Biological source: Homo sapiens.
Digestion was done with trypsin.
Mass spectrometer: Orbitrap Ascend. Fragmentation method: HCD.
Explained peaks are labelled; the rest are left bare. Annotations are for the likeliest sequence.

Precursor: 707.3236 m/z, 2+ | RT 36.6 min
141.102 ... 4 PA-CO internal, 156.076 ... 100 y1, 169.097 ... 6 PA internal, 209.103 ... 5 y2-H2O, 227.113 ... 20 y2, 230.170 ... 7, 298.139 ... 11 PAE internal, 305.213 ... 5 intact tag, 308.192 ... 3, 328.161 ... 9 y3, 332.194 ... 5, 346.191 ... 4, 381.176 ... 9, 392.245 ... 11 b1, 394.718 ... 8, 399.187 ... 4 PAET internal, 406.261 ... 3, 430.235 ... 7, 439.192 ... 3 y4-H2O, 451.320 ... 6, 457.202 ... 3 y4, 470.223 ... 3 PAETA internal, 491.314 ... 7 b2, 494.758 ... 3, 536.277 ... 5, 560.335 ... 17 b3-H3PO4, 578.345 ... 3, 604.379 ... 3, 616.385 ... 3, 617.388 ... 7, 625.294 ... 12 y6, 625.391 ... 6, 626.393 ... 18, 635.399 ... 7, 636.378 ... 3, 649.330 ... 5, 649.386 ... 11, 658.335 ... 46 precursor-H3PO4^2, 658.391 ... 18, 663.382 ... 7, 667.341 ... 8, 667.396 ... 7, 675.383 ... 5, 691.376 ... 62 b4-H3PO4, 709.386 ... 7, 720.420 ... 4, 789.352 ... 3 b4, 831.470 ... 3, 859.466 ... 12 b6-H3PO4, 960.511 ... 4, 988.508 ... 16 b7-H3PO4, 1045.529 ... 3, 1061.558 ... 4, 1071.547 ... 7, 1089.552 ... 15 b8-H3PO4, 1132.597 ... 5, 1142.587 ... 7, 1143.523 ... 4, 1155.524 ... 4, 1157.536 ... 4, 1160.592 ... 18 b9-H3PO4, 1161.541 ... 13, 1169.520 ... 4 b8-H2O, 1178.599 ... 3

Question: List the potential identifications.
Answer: [TMTpro]-SVS[Phospho]MPAETAH (prob. 0.99)

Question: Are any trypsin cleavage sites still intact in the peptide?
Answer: The peptide contains none.